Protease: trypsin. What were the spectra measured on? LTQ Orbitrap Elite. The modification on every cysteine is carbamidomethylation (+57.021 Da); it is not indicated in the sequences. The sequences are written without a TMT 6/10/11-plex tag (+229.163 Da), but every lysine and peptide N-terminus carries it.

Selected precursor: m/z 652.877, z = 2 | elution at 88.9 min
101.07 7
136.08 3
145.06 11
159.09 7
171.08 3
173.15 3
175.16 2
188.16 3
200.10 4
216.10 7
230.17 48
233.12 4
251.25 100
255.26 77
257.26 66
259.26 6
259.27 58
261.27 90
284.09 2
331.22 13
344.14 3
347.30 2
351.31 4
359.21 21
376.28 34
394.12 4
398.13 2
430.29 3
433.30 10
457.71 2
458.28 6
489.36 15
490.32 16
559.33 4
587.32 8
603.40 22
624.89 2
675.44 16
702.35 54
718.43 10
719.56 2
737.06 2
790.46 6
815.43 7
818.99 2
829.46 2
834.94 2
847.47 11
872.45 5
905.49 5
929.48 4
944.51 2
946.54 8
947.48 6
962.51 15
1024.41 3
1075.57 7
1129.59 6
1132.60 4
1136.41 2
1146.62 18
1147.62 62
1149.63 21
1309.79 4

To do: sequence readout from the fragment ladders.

The precursor ion (m/z 652.877, charge 2+) has a neutral mass of 1303.739 Da.

The y series goes from the C-terminus, and its starting value is water plus a proton (19.018):
y1 376.28: +357.26 = K(+229.16)
y2 433.30: +57.02 = G
y3 490.32: +57.02 = G
y4 603.40: +113.08 = L/I
y5 718.43: +115.03 = D
y6 847.47: +129.04 = E
y7 946.54: +99.07 = V
The gap from the last y ion to the whole peptide (MH+) is 358.21, which corresponds to E with the terminal +229.16

Take a proton (1.007) as the start and read the b series from the N-terminus:
b1 359.21: +358.20 = E with the terminal +229.16
b2 458.28: +99.07 = V
b3 587.32: +129.04 = E
b4 702.35: +115.03 = D
b5 815.43: +113.08 = L/I
b6 872.45: +57.02 = G
b7 929.48: +57.03 = G
From: last b ion; to: whole peptide (MH+ - H2O); difference: 357.26 = K(+229.16)

Record: peptide EVEDLGGK, matched; mass 1303.739 Da, calculated. The masses do not tell L from I, so that choice is not read from the ladders.

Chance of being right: 0.99
Peak identities: 230.17 = cleaved tag; 331.22 = a1; 344.14 = int. VED; 359.21 = b1; 376.28 = y1; 430.29 = a2; 433.30 = y2; 458.28 = b2; 490.32 = y3; 559.33 = a3; 587.32 = b3; 603.40 = y4; 702.35 = b4; 718.43 = y5; 815.43 = b5; 829.46 = y6-18; 847.47 = y6; 872.45 = b6; 929.48 = b7; 946.54 = y7